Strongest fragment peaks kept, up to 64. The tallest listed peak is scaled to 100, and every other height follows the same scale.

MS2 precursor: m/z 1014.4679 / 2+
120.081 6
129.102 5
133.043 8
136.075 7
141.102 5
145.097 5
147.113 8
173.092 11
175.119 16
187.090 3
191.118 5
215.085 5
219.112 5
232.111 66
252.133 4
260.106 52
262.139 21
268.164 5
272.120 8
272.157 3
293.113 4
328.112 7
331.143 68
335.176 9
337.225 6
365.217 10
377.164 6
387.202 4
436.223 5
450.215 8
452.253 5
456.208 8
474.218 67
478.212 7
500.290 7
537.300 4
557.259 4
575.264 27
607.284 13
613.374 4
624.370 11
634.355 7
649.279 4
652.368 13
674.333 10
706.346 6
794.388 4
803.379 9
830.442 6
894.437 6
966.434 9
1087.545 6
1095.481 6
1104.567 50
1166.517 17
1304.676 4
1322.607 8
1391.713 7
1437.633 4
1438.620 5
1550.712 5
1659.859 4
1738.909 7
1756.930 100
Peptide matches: {"C(+57.02)VAFLDGVAEYEVTPDDK": "confident"}
PTMs: carbamidomethylation on C1; Formula: C89H134N20O32S; Mass error: +0.9 ppm; Bonds covered: 15 of 17; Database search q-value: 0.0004; Neutral mass: 2026.921 Da; Order not fixed by the main ion series: C1-V2, G7-V8
Ion assignments: Imm-F 120.08 | y1-18 129.10 | a1 133.04 | Imm-Y 136.08 | y1 147.11 | AF-28 internal 191.12 | AF internal 219.11 | a2 232.11 | b2 260.11 | y2 262.14 | EY internal 293.11 | PDD internal 328.11 | b3 331.14 | y3 377.16 | a4 450.22 | y4-18 456.21 | y4 474.22 | b4 478.21 | y5-18 557.26 | y5 575.26 | y6 674.33 | y7 803.38 | y8 966.43 | y9 1095.48 | y10 1166.52 | y12 1322.61 | y13 1437.63 | y14 1550.71
Probable second peptide in the scan: TAVPPGLSSLPLTSVGNTGMK (2+, m/z 1014.04): b2 173.09 | y3 335.18 | y4 436.22 | y6 607.28 | y9 894.44 | y11 1104.57 | y13 1304.68 | y14 1391.71

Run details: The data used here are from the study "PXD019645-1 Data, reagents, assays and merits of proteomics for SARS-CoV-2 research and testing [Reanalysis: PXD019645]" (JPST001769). Proteins were cut into peptides with trypsin. Run on Orbitrap Fusion Lumos.